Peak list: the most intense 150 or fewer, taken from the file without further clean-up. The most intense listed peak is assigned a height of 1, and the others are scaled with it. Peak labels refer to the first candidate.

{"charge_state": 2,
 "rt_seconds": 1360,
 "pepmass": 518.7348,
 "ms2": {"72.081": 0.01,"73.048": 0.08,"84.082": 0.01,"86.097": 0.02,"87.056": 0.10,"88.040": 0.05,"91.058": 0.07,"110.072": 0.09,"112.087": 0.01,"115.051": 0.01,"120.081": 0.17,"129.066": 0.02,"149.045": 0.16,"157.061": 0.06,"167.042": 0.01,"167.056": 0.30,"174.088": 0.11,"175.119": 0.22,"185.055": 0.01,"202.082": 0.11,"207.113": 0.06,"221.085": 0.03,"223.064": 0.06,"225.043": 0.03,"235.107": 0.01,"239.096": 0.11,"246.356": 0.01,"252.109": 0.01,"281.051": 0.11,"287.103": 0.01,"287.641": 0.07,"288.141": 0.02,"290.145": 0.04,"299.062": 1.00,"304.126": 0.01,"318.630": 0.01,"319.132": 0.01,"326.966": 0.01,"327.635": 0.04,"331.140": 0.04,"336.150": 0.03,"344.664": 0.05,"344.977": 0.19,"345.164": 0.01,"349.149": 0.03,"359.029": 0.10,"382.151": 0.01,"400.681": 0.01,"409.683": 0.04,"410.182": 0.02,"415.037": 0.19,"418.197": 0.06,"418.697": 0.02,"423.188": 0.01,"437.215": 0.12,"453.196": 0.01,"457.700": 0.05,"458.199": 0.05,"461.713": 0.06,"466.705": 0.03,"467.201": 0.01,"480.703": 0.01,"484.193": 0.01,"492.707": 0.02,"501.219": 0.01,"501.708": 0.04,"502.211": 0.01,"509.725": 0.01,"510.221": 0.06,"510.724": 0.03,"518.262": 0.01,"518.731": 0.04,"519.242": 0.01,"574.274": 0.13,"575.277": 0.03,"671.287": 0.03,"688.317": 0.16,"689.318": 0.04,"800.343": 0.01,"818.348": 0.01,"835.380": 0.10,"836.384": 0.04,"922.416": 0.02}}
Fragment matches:
87.056	a1
88.040	immonium D
110.072	immonium H
112.087	immonium R-17
120.081	immonium F
174.088	a2
175.119	y1
185.055	b2-17
202.082	b2
287.641	y4^2
288.141	y4^2 13C
290.145	y2
331.140	b3-18
336.150	y5-17^2
344.664	y5^2
345.164	y5^2 13C
349.149	b3
409.683	y6-17^2
410.182	y6-17^2 13C
418.197	y6^2
418.697	y6^2 13C
437.215	y3
453.196	y7-17^2
461.713	y7^2
509.725	precursor-18^2
510.221	precursor-17^2
510.724	precursor-17^2 13C
518.731	precursor^2
574.274	y4
575.277	y4 13C
671.287	y5-17
688.317	y5
689.318	y5 13C
835.380	y6
836.384	y6 13C
922.416	y7
Assignment: NSFNHFDR
Estimated confidence: firm, 99%
Not ruled out: none
Mods: none | Calculated monoisotopic mass: 1035.4522 Da | Precursor error: +2.7 ppm | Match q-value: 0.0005 | Neutral mass: 1035.455 Da | Order taken from the database: none

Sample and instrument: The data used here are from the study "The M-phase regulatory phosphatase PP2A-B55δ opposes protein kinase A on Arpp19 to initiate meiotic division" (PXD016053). Biological source: Xenopus laevis. The study asks which phosphatase dephosphorylates Arpp19 at serine 109 to release Xenopus oocytes from prophase arrest in response to progesterone, and identifies PP2A-B55δ. Proteomic analysis by LC-MS/MS was used in support of this work. The proteins underwent trypsin digestion. The data come from Q Exactive Plus.